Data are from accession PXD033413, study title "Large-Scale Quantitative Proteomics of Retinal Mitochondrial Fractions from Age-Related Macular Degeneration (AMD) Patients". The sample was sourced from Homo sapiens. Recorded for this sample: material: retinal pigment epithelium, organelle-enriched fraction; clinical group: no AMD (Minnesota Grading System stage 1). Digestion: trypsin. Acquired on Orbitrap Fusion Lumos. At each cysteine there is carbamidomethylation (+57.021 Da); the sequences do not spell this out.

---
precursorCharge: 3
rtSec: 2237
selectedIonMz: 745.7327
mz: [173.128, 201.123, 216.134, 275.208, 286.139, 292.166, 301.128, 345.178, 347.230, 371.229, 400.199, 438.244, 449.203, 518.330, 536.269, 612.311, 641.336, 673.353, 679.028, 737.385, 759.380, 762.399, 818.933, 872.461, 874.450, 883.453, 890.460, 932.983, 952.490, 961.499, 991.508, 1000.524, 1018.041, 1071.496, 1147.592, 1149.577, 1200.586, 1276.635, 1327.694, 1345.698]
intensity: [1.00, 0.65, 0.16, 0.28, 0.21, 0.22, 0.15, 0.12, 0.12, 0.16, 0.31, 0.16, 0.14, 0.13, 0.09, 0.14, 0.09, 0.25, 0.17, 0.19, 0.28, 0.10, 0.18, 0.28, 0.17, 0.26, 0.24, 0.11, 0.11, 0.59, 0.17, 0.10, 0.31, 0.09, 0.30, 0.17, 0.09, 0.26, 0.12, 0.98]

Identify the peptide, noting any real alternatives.
SLIGVEYKPVSATGAEDKDKK
Assignment confidence: 99%

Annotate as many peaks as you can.
173.128 a2; 201.123 b2; 275.208 y2; 286.139 internal GVE; 292.166 internal YK; 371.229 b4; 449.203 internal GVEY; 518.330 y4; 641.336 y18^3; 673.353 y13^2; 679.028 y19^3; 762.399 b7; 818.933 y15^2; 874.450 y16-H2O^2; 883.453 y16^2; 890.460 y8; 932.983 y17^2; 952.490 y18-H2O^2; 961.499 y18^2; 991.508 y9; 1018.041 y19^2; 1149.577 y11; 1327.694 y13-H2O; 1345.698 y13